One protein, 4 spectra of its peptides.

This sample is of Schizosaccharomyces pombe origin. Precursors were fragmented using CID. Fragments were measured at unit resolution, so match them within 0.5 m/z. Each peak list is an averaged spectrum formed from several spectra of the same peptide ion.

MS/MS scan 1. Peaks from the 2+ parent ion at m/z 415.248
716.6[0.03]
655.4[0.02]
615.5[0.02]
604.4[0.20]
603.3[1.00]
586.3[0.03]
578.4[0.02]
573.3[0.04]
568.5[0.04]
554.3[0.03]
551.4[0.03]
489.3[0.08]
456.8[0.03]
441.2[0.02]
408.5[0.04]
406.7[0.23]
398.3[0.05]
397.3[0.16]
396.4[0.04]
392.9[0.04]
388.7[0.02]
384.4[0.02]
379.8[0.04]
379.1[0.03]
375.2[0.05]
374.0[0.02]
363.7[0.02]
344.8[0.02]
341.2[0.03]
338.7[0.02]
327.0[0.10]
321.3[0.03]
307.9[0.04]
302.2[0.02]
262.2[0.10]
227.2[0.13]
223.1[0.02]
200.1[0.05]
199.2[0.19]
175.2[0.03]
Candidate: LINNLSR (0.99)
Peak assignments: y1 = 175.2; a2 = 199.2; b2 = 227.2; y2 = 262.2; b3 = 341.2; y3 = 375.2; y4 = 489.3; b5-NH3 = 551.4; b5 = 568.5; y5-NH3 = 586.3; y5 = 603.3; y5 13C = 604.4; b6 = 655.4

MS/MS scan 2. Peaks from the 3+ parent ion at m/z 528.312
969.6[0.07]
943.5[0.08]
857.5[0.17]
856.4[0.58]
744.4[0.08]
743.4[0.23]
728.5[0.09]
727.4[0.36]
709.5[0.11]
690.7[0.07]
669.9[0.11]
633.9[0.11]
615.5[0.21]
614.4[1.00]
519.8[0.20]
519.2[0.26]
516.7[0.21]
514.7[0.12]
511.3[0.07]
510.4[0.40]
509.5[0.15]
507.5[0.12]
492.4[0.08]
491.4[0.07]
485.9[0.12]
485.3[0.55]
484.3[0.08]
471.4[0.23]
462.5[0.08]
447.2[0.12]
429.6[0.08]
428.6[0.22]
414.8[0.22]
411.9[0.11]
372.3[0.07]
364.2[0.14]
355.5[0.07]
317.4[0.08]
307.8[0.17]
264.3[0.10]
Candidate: LIHTYDILSPLLGK (0.99)
Peak assignments: y5²⁺ = 264.3; y6²⁺ = 307.8; b3 or y7²⁺ = 364.2; b6²⁺ = 372.3; y8-H2O²⁺ = 411.9; b7²⁺ = 428.6; b4-H2O = 447.2; b8²⁺ = 485.3; b9-H2O²⁺ = 519.8; y6 = 614.4; y6 13C = 615.5; b11²⁺ = 633.9; y12-H2O²⁺ = 669.9; b12²⁺ = 690.7; y7 = 727.4; y7 13C = 728.5; b6 = 743.4; b6 13C = 744.4; b7 = 856.4; b7 13C = 857.5; b8 = 969.6

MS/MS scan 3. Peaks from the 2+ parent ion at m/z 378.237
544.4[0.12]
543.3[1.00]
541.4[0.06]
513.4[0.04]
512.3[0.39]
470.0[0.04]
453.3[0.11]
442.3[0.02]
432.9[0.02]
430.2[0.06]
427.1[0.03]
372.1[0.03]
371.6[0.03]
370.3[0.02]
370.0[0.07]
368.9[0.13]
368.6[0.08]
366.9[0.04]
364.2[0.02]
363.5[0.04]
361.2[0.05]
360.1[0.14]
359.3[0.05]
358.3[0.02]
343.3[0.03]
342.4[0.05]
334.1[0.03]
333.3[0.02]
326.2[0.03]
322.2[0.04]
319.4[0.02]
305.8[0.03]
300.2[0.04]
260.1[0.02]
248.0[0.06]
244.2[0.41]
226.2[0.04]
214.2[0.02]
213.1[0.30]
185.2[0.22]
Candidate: LVLADPK (0.95)
Peak assignments: a2 = 185.2; b2 = 213.1; y2 = 244.2; b3 = 326.2; y3 = 359.3; y4 = 430.2; b5 = 512.3; b5 13C = 513.4; y5 = 543.3; y5 13C = 544.4

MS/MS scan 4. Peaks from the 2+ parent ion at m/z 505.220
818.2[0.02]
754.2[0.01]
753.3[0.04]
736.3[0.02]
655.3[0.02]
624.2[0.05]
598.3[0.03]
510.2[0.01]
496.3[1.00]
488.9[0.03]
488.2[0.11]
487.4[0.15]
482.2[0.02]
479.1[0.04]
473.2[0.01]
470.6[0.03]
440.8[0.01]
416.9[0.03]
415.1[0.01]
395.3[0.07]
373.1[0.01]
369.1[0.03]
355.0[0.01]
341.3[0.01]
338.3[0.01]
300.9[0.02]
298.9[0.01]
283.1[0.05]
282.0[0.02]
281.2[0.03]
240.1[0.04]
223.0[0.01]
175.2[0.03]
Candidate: QQENDGYR (0.99)
Peak assignments: y1 = 175.2; b2-NH3 = 240.1; b3-NH3 = 369.1; y3 = 395.3; precursor-H2O²⁺ = 496.3; b5-NH3 = 598.3; y5 = 624.2; y6 = 753.3; y6 13C = 754.2

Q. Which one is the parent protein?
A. U3 small nucleolar RNA-associated protein 20 (utp20, O60055).